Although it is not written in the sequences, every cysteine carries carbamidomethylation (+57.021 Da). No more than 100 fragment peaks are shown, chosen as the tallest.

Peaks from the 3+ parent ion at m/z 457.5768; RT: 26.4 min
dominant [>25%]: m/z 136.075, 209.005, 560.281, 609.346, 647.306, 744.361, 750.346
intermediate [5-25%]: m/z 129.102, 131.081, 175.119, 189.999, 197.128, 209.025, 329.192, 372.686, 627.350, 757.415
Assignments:
* 175.119 = y1 +R
* 560.281 = y5
* 647.306 = y6 +S
* 744.361 = y7 +P
* 372.686 = y7²⁺
* 627.350 = b6
* 609.346 = b6-H2O
Match: KRPASSPSGAQER (confidence 90%)
Modified residues: none | Chemical formula: C55H95N21O20 | Monoisotopic mass: 1369.7062 Da | Error: +1.7 ppm | Protein match: Condensation domain-containing protein involved in non-ribosomal peptide synthesis (RAM_31965, A0A9R0P1Z3) | Protein positions: 1423-1435 | Taxon: Amycolatopsis mediterranei | Observed mass: 1369.709 Da | Residues the ladder does not order: K1-S6, G9-E12

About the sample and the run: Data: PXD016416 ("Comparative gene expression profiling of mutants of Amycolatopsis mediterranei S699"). The sample comes from Amycolatopsis mediterranei S699. Sample conditions: material: cells. Proteolysis: trypsin. The instrument in this experiment was Q Exactive.